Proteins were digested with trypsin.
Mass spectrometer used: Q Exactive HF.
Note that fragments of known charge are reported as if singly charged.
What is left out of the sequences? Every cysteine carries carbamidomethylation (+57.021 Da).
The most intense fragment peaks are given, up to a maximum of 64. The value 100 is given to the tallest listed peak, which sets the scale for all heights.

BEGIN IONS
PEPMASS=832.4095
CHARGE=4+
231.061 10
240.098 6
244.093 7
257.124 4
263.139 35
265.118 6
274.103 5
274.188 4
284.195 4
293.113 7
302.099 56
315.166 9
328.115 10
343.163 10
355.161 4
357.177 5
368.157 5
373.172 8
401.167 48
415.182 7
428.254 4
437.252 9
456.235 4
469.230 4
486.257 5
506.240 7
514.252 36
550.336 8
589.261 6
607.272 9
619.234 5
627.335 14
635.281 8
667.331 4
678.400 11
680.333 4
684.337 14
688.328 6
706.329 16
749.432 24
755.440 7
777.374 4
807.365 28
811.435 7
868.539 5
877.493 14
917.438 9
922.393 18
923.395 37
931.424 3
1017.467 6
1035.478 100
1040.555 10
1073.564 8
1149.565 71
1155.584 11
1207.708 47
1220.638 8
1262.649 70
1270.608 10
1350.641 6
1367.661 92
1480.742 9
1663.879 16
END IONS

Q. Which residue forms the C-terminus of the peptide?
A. Arginine, written R.

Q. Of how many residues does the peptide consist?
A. The peptide is 30 residues long.

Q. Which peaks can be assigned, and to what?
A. y2 +VR 274.188 | y3 +Y 437.252 | y4 +L 550.336 | y5 +Q 678.400 | y6 +A 749.432 | y7 +Q 877.493 | y8 +Y 1040.555 | y9 +D 1155.584 | y10 +D 1270.608 | y11 +P 1367.661 | y11++ 684.337 | y12 +L 1480.742 | b2 +YE 293.113 | b6 607.272 | b8 +VA 777.374 | y11-NH3 1350.641 | b6-H2O 589.261 | b7-H2O 688.328 | b10-H2O 917.438 | a2 265.118 | TAAA internal 315.166 | PDD internal 328.115 | DQV internal 343.163 | QVE internal 357.177 | ETAA internal 373.172 | PDDYQ internal 619.234

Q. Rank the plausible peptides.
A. {"YETAAAVAGTLADQVEQQLPDDYQAQLYVR": 0.99}

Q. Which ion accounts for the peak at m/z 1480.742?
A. m/z 1480.742 is labelled y12, which refers to the last 12 residues (LPDDYQAQLYVR), charge 1+.

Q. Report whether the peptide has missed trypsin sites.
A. No site was missed.